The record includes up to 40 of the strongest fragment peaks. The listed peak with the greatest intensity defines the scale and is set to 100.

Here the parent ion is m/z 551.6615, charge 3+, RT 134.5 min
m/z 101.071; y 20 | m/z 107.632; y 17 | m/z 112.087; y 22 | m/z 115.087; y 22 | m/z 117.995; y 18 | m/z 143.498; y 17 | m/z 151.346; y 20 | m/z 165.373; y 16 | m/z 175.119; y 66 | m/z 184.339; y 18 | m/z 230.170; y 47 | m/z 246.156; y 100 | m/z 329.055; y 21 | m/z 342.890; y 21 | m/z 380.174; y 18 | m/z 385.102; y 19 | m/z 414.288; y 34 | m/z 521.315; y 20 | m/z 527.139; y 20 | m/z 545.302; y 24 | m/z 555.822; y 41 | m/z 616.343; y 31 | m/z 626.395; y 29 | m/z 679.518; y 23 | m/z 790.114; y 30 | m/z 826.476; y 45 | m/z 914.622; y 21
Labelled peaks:
m/z 101.071: immonium Q
m/z 112.087: immonium R-NH3
m/z 175.119: y1+
m/z 230.170: intact tag
m/z 246.156: y2+
m/z 414.288: b2+
m/z 545.302: y5+
m/z 555.822: y10++
m/z 616.343: y6+
m/z 826.476: y8+
Likeliest peptide: [+229.1629]-LAEQRPLAGIEAR
Probability: 0.99
Bonds covered: 7 of 12
Source protein: Coiled-coil domain containing 13 (HHATL, A0A5F9CHT8)
Order not fixed by the main ion series: L1-A2, Q4-R5, P6-L7, G9-E11

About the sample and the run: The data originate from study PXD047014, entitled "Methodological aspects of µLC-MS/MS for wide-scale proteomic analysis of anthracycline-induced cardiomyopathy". Material from Oryctolagus cuniculus was analysed. Sample conditions: strain: New Zealand White; material: left ventricular myocardium; tmt channels: daunorubicin-treated and saline control, 3 animals each. The protease here was trypsin. How were the spectra acquired? On Q Exactive, using HCD.